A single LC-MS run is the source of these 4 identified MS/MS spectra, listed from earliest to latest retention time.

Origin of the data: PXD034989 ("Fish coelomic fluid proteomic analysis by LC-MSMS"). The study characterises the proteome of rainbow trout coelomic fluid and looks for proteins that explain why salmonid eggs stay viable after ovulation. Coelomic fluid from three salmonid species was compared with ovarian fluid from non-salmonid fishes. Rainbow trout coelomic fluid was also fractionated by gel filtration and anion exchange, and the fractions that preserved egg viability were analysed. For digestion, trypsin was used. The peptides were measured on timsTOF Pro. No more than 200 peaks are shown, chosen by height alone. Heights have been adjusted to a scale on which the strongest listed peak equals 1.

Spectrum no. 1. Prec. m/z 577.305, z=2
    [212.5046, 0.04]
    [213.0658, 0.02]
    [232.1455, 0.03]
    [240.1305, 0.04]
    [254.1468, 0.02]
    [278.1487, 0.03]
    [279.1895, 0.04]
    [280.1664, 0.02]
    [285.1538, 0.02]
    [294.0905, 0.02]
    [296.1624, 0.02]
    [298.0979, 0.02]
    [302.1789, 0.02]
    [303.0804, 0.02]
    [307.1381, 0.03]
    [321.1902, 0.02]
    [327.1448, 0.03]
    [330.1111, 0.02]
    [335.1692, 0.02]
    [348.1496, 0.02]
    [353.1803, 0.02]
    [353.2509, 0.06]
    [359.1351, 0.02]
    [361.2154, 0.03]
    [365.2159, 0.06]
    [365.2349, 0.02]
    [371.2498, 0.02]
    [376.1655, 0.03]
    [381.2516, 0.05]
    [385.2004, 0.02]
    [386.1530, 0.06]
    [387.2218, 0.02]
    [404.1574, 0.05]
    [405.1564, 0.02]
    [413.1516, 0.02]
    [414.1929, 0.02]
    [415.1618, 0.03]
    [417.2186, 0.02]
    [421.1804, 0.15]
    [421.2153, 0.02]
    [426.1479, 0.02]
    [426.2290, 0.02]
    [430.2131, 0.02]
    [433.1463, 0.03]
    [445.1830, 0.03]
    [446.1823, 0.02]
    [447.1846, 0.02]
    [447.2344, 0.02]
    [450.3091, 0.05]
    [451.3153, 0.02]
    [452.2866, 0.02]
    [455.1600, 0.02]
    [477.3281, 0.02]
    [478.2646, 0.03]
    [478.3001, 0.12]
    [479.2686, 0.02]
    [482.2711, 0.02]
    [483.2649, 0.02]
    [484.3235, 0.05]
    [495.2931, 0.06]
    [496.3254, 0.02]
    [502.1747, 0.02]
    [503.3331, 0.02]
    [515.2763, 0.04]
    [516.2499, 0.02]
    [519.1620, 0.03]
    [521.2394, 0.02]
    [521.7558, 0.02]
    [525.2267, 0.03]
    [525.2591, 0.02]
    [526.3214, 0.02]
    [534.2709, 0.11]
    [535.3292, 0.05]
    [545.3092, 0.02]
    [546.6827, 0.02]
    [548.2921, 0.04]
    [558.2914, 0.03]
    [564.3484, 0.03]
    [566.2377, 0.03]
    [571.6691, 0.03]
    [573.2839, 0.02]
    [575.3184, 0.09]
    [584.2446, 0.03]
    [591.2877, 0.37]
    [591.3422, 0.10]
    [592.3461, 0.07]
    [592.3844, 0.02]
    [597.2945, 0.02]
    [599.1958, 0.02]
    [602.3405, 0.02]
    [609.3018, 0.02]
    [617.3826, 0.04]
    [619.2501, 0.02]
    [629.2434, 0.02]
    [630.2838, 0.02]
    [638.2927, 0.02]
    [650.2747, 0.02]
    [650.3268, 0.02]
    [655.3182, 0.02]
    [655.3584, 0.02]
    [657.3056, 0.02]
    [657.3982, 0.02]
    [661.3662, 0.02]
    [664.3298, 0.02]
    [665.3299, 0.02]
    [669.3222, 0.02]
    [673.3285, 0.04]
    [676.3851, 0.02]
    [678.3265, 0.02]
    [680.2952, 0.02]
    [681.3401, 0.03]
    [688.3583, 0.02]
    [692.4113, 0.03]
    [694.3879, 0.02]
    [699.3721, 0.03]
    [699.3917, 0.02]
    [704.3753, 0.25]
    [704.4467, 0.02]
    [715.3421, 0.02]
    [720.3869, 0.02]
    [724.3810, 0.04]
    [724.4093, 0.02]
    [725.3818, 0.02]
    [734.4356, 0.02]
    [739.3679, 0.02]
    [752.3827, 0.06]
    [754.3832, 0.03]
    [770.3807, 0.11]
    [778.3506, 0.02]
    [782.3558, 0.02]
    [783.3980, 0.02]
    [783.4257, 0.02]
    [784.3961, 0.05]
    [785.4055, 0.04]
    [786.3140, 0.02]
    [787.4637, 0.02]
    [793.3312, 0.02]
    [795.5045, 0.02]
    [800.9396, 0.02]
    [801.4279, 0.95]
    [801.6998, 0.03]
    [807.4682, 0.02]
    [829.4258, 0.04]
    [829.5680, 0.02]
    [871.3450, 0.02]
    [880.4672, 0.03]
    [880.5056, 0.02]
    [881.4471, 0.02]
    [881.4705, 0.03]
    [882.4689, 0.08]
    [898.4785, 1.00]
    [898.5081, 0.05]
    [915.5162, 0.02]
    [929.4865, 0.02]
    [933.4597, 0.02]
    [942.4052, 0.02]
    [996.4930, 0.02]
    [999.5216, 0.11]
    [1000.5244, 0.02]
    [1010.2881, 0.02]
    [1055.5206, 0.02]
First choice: GPTPPLGLNC[+57.0215]K
ID confidence: almost certain
Ions assigned: int(GLN) (285.1538); y2 (307.1381); b4-H2O (335.1692); b4 (353.1803); int(PPLG) (365.2159); y3-NH3 (404.1574); y3 (421.1804); int(GLNC[+57.0215]) (445.1830); int(GLNC[+57.0215]) iso1 (446.1823); int(PPLGL) (478.3001); int(PLGLN) (495.2931); y4 (534.2709); b6-H2O (545.3092); y5 (591.2877); int(PPLGLN) (592.3461); b7-H2O (602.3405); int(PLGLNC[+57.0215]) (655.3182); y6 (704.3753); y7-NH3 (784.3961); y7-NH3 iso1 (785.4055); y7 (801.4279); y8-NH3 (881.4705); y8 (898.4785); y9 (999.5216); y9 iso1 (1000.5244)

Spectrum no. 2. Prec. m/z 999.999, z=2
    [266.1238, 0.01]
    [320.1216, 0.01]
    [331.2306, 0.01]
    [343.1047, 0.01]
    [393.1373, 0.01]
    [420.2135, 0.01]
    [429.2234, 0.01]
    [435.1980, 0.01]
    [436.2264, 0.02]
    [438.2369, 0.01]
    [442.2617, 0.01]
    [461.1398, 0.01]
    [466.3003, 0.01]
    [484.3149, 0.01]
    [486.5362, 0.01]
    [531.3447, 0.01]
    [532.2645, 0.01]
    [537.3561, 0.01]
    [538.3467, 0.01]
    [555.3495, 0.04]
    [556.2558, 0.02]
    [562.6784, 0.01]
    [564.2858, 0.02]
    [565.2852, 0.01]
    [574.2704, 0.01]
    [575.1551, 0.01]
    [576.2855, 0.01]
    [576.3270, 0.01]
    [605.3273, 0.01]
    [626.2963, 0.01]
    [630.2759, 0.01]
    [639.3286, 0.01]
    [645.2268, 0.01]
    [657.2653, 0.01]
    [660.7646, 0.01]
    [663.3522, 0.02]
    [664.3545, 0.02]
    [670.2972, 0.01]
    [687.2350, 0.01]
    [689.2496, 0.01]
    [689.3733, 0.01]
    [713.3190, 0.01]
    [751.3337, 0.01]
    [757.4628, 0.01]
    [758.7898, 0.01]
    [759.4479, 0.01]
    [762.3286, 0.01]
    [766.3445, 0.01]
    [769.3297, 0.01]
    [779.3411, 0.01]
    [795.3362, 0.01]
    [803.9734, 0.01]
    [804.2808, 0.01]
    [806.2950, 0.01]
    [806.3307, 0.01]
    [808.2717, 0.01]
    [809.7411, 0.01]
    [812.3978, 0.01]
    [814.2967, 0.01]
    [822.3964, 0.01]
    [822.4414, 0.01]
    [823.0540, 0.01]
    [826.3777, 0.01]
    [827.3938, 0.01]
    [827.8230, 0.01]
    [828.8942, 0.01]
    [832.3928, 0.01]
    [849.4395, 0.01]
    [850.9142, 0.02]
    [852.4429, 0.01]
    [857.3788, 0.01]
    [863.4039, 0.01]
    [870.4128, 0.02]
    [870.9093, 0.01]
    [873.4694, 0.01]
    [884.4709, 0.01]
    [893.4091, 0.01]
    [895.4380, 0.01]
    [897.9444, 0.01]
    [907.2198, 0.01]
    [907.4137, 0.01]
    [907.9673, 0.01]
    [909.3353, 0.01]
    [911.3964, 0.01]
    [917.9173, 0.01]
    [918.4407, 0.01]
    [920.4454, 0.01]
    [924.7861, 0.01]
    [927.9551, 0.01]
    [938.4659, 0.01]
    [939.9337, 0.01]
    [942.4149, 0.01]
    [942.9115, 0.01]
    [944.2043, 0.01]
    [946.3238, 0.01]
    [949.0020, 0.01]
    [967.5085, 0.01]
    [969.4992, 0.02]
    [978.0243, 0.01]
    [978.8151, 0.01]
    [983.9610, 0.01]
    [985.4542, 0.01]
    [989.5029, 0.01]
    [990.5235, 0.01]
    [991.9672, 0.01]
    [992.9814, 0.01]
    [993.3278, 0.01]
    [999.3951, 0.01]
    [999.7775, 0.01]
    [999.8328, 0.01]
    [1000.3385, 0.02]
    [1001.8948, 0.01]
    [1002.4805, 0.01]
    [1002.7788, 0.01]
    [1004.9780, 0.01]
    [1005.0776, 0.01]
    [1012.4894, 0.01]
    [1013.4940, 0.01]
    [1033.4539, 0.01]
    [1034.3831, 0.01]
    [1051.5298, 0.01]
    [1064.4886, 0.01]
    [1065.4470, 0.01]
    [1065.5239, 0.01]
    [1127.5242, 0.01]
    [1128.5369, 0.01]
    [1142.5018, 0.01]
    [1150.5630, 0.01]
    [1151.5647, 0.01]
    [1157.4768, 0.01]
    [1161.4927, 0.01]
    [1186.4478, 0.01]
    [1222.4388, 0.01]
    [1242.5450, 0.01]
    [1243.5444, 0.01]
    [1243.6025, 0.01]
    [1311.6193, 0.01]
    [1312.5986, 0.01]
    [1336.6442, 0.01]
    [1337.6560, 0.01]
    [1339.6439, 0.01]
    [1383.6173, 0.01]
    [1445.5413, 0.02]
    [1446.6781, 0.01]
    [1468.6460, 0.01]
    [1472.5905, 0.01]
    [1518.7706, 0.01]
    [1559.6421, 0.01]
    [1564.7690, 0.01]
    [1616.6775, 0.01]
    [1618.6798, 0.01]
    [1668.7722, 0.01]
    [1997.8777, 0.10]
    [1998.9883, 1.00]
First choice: GQIHQVWYDDPESIALK
ID confidence: highly likely
Ions assigned: y3 (331.2306); b4 (436.2264); y5 (531.3447); b5 (564.2858); b5 iso1 (565.2852); b6 (663.3522); b11++ (670.2972); b13-H2O++ (769.3297); b14-NH3++ (826.3777); b7-NH3 (832.3928); b7 (849.4395); y14++ (850.9142); b15++ (870.4128); b15++ iso1 (870.9093); b16-NH3++ (918.4407); y9-H2O (969.4992); b8 (1012.4894); b8 iso1 (1013.4940); b9 (1127.5242); b9 iso1 (1128.5369); y10 (1150.5630); y10 iso1 (1151.5647); b10 (1242.5450); y11 (1336.6442); y11 iso1 (1337.6560); b12 (1468.6460); b14 (1668.7722); p (1998.9883)

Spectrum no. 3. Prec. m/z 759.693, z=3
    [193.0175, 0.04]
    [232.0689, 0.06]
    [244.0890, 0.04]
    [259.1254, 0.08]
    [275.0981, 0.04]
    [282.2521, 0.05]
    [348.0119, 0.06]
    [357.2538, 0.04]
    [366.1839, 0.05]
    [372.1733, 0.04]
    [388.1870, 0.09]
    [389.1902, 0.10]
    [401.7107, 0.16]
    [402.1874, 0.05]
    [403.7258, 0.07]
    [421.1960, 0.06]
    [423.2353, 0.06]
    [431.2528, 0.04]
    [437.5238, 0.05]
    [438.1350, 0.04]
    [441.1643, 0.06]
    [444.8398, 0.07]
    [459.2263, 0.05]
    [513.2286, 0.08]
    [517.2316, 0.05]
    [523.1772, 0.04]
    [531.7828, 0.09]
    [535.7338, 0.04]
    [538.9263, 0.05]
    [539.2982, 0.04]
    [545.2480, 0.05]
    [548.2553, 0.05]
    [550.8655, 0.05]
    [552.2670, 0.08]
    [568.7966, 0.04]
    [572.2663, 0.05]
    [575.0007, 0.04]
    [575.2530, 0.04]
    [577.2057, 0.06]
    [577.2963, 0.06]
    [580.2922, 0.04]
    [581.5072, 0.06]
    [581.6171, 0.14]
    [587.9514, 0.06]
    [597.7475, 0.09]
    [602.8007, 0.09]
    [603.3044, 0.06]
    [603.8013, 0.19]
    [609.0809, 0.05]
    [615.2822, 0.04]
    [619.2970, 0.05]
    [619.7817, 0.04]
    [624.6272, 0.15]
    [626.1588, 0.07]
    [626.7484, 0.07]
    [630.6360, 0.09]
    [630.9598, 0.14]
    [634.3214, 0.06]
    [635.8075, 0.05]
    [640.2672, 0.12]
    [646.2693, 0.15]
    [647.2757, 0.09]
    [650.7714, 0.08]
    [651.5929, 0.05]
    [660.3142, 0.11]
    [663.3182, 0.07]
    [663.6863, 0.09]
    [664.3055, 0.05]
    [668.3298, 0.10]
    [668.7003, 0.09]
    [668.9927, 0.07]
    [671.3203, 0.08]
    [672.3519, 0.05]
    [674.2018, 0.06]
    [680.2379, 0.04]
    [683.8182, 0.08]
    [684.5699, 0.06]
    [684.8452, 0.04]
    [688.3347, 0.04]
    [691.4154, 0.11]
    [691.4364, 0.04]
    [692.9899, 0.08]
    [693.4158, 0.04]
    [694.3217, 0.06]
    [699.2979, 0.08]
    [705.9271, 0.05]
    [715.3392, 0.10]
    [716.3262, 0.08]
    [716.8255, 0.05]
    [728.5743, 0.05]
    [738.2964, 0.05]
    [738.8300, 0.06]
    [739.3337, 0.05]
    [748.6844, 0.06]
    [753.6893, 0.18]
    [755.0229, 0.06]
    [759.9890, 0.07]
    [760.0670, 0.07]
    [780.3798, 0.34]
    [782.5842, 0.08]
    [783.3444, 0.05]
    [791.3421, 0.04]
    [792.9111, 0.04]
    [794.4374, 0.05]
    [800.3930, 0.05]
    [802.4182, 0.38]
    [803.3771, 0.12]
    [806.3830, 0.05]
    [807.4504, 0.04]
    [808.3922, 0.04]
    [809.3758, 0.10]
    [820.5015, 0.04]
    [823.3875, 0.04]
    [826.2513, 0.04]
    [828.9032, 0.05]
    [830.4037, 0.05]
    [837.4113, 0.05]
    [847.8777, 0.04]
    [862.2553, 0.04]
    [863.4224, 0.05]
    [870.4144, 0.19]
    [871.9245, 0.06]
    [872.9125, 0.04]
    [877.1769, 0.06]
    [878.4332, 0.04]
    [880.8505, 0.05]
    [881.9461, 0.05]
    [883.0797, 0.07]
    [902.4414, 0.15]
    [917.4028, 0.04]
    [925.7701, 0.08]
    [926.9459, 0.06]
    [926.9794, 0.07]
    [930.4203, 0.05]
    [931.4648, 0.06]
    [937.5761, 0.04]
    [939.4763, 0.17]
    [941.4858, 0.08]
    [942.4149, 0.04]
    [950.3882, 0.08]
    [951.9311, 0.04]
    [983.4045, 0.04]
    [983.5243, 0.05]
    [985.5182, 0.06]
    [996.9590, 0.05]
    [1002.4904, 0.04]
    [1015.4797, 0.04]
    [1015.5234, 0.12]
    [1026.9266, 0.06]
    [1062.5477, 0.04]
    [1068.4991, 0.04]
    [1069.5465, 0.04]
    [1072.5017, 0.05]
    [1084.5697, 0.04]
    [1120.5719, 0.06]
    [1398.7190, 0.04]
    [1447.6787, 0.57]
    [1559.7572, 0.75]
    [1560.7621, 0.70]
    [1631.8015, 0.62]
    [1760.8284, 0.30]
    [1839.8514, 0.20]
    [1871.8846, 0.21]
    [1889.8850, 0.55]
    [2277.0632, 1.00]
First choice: [-17.0265]-QYIEEALQDHQHPANPFTR
ID confidence: almost certain
Ions assigned: int(IEE) (372.1733); b3 (388.1870); y7++ (401.7107); y3 (423.2353); b4 (517.2316); y10++ (602.8007); y10++ iso1 (603.3044); y16+++ (630.6360); b5 (646.2693); b5 iso1 (647.2757); y11++ (660.3142); y17+++ (668.3298); y6-NH3 (688.3347); b6-H2O (699.2979); y12-H2O++ (715.3392); p-H2O+++ (753.6893); y7 (802.4182); y15-H2O++ (871.9245); y8 (939.4763); y12 (1447.6787); y14 (1631.8015); y15 (1760.8284); y16-H2O (1871.8846); y16 (1889.8850); p (2277.0632)

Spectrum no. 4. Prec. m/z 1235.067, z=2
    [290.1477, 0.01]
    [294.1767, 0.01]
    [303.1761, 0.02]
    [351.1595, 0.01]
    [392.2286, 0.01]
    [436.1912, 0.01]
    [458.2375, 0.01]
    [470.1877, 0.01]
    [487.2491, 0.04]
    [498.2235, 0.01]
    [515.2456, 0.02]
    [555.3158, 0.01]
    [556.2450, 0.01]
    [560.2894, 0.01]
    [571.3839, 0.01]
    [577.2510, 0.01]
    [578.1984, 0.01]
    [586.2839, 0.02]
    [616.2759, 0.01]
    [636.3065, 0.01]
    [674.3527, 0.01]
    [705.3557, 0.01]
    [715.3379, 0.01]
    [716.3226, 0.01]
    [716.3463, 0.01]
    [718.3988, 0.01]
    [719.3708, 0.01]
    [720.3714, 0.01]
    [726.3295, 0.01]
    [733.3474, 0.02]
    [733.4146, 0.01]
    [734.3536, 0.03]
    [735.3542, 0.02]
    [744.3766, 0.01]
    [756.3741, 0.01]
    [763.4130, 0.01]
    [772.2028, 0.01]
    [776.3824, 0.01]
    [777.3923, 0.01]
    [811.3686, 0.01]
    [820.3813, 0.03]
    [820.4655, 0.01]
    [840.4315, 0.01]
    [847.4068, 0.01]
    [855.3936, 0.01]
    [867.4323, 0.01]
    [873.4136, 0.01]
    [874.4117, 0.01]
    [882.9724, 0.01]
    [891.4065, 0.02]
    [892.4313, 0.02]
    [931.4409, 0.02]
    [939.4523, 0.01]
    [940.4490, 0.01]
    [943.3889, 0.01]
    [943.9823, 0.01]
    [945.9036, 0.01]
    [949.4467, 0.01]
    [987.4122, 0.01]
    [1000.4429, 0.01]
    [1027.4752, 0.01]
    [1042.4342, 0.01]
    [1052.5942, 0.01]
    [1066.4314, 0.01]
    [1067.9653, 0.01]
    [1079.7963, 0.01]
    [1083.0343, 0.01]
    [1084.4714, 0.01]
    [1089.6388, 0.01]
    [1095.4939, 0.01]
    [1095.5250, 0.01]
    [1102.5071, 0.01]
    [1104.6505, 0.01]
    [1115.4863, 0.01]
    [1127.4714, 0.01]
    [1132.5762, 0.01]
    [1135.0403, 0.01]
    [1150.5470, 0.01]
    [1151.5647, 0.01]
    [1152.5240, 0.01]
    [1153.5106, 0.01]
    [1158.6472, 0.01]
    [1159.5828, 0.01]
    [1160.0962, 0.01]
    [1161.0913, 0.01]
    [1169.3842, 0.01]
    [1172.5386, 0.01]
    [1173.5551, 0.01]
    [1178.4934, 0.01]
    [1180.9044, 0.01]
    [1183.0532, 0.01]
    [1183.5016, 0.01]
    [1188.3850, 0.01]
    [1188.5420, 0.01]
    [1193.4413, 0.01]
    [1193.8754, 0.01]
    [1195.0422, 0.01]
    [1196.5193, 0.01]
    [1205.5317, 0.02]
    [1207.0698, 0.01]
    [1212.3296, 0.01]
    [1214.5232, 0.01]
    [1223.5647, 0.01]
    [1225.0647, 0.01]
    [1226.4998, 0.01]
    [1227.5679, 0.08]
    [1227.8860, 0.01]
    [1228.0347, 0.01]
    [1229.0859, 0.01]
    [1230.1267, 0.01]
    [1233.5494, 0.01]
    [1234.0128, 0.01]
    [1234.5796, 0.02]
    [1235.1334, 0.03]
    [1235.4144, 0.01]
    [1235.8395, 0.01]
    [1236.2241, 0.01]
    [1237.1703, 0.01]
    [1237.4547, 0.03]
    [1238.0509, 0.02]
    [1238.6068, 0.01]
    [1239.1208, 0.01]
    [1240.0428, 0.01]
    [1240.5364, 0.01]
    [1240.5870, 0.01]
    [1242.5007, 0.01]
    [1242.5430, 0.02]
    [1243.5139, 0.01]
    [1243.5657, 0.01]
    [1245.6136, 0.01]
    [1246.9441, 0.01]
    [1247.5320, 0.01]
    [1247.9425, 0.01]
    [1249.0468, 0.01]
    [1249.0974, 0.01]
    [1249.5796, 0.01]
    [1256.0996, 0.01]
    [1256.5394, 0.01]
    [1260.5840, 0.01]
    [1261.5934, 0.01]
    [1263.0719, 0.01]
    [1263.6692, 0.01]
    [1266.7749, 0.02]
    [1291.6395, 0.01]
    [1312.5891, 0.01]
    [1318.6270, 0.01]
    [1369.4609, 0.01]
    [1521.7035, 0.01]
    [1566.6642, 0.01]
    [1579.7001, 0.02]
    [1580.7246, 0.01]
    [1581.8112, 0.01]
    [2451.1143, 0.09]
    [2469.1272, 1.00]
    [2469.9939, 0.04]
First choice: AETNVAFSAGFGGTGYYGPFNVDK
ID confidence: highly likely
Ions assigned: a5 (487.2491); b5-NH3 (498.2235); b5 (515.2456); b6 (586.2839); a7 (705.3557); b7-H2O (715.3379); b7-NH3 (716.3226); b7-H2O iso1 (716.3463); y6 (719.3708); y6 iso1 (720.3714); b7 (733.3474); y7 (776.3824); y7 iso1 (777.3923); b8 (820.3813); b9-H2O (873.4136); b9-H2O iso1 (874.4117); b9 (891.4065); y8 (939.4523); y8 iso1 (940.4490); y20++ (1027.4752); b11 (1095.4939); y9 (1102.5071); y22++ (1135.0403); b12 (1152.5240); y11-NH3 (1243.5657); y11 (1260.5840); y11 iso1 (1261.5934); y14 (1521.7035); p (2469.1272)